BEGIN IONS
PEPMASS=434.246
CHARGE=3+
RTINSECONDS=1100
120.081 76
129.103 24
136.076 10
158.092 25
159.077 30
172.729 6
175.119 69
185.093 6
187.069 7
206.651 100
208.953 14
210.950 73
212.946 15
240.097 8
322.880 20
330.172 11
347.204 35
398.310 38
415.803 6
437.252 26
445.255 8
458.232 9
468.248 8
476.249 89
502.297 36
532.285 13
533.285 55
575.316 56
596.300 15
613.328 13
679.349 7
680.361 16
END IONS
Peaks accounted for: [(158.092, "y1-NH3"), (175.119, "y1"), (347.204, "y3"), (458.232, "y4-H2O"), (468.248, "b4-NH3"), (476.249, "y4"), (575.316, "y5"), (596.300, "b5-NH3"), (613.328, "b5")]
Possible identities:
#1 KVEQQLVETAR (0.99)
Formula: C55H97N17O19; Theoretical neutral mass: 1299.7147 Da; Matched intensity: 34%; Bonds covered: 5 of 10; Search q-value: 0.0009; From protein: Acetate--CoA ligase [ADP-forming] I subunit alpha (acdAI, E7FI45); Position in protein: 114-124; Residues whose order the peaks leave open: K1-Q5, T9-A10

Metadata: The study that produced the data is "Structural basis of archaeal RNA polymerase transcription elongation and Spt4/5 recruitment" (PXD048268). The biological material was derived from Pyrococcus furiosus. Recorded for this sample: strain: HisOnly; material: His-tag affinity eluate from cell lysate; genotype: plasmid expressing 6xHis-tag only; treatment: pulldown bait: His-tag only (control); time: 12 hours growth; medium: half-strength SME with yeast extract, peptone, pyruvate; setting: 95 °C, anaerobic. The proteins were cleaved with trypsin. The experiment used Q Exactive HF as its mass spectrometer.